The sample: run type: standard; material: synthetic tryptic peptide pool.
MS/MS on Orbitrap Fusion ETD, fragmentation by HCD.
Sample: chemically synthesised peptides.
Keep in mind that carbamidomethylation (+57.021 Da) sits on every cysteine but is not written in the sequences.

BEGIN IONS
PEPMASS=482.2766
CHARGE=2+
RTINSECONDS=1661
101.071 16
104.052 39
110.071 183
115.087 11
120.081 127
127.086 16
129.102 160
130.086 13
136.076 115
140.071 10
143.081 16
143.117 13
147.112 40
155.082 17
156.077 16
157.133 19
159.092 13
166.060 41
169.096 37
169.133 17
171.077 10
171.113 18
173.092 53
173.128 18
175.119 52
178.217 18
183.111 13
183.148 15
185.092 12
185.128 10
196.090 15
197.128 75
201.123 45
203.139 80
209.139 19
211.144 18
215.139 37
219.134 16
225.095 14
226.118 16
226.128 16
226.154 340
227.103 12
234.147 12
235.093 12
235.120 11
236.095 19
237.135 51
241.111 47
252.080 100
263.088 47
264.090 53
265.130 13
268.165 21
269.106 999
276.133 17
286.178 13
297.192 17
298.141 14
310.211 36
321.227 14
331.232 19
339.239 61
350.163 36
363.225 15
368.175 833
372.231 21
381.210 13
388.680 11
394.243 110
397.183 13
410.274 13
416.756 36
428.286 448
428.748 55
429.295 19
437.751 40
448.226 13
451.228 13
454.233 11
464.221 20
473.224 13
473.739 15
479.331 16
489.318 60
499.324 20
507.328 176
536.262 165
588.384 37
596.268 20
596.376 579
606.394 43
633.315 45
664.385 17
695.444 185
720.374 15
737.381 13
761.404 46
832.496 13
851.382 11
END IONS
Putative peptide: MHVPAPKLA
Est. probability: 99%
Elemental formula: C44H74N12O10S
Monoisotopic mass: 962.5372 Da
Precursor error: +1.5 ppm
Explained intensity: 73%
Bond coverage: 8 of 8
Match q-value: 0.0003
Measured neutral mass: 962.539 Da
Specificity: one end was not made by the enzyme
Assigned peaks: immonium M 104.052, immonium H 110.071, int. PA 169.096, int. VP-CO 169.133, y2-H2O 185.128, int. VP 197.128, y2 203.139, int. HV-CO 209.139, int. PK 226.154, int. HV 237.135, a2 241.111, int. VPA 268.165, b2 269.106, int. APK 297.192, y3 331.232, int. PKL 339.239, b3-H2O 350.163, b3 368.175, b7++ 381.210, int. PAPK 394.243, y4-H2O 410.274, y8++ 416.756, y4 428.286, b8-H2O++ 428.748, y4 M+1 429.295, b8++ 437.751, y5 499.324, int. PAPKL 507.328, b5 536.262, y6 596.376, b6 633.315, y7 695.444, b7 761.404, y8 832.496